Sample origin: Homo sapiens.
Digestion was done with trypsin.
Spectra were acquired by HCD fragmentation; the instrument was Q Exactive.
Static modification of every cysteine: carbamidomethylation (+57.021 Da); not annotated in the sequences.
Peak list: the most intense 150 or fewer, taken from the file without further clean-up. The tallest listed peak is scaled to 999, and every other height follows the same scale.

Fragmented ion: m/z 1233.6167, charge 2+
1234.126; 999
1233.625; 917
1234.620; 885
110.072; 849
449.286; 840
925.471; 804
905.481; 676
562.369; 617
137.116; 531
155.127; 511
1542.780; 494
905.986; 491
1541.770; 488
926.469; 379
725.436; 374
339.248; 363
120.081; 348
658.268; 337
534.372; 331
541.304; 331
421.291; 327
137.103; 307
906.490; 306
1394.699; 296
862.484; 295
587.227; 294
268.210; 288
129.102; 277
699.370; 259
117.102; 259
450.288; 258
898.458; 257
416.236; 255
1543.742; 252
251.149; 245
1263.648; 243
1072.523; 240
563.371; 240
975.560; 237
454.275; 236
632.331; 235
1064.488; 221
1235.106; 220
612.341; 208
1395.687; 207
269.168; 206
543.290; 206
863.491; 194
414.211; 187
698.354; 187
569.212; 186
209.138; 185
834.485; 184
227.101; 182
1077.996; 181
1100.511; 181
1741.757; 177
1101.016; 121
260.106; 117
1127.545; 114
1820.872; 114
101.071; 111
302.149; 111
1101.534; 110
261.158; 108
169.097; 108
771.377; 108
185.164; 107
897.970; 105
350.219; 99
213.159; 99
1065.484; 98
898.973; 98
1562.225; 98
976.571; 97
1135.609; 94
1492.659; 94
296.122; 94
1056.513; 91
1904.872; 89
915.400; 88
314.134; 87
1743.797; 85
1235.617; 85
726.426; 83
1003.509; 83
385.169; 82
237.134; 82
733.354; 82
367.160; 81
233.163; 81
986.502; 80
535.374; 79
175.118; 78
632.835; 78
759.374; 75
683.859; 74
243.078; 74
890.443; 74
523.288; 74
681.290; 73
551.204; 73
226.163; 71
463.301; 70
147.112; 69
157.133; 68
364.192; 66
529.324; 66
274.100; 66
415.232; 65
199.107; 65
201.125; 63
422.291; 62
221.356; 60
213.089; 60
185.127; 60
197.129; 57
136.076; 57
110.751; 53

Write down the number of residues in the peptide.
21 residues.

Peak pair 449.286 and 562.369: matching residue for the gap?
Subtraction gives 113.083, which matches the residue mass of leucine or isoleucine (L/I) (113.084).

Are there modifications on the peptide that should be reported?
Yes. On the peptide: a heavy SILAC label on K21.

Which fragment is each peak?
precursor²⁺ 13C at 1234.126; precursor²⁺ at 1233.625; precursor²⁺ 13C2 at 1234.620; imm(H) at 110.072; b4 at 449.286; y9 at 925.471; b5 at 562.369; y1-H2O at 137.116; y1 at 155.127; b12 13C at 1542.780; b12 at 1541.770; y9 13C at 926.469; b6 at 725.436; y3 at 339.248; imm(F) at 120.081; a5 at 534.372; y5 at 541.304; a4 at 421.291; b11 at 1394.699; b7 at 862.484; int PESASD at 587.227; y2 at 268.210; y7 at 699.370; b4 13C at 450.288; int HL at 251.149; b10 at 1263.648; y10 at 1072.523; b5 13C at 563.371; b8 at 975.560; y4 at 454.275; b10²⁺ at 632.331; b18²⁺ at 1064.488; y6 at 612.341; b7 13C at 863.491; int HLY at 414.211; int VH-CO at 209.138; int PE at 227.101; y18²⁺ at 1077.996; int QM at 260.106; y19²⁺ at 1127.545; imm(Q) at 101.071; b12²⁺ at 771.377; a2 at 185.164; int VHL at 350.219; b2 at 213.159; b8 13C at 976.571; b9 at 1135.609; int PES-H2O at 296.122; y16 at 1904.872; int PES at 314.134; int PESA at 385.169; int VH at 237.134; a5 13C at 535.374; b10²⁺ 13C at 632.835; y5-H2O at 523.288; int AI-CO at 157.133; int ASD at 274.100; int PE-CO at 199.107; a4 13C at 422.291; int AI at 185.127; imm(Y) at 136.076

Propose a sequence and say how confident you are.
LVVHLYHLCQMFPESASDAIK[Label:13C(6)15N(2)] (probable)

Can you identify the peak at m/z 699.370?
m/z: 699.370 | Ion: y7 | Description: the last 7 residues (SASDAIK), charge 1+

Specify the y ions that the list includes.
y1, y2, y3, y4, y5, y6, y7, y9, y10, y16, y18 and y19.

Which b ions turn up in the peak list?
b2, b4, b5, b6, b7, b8, b9, b10, b11, b12 and b18.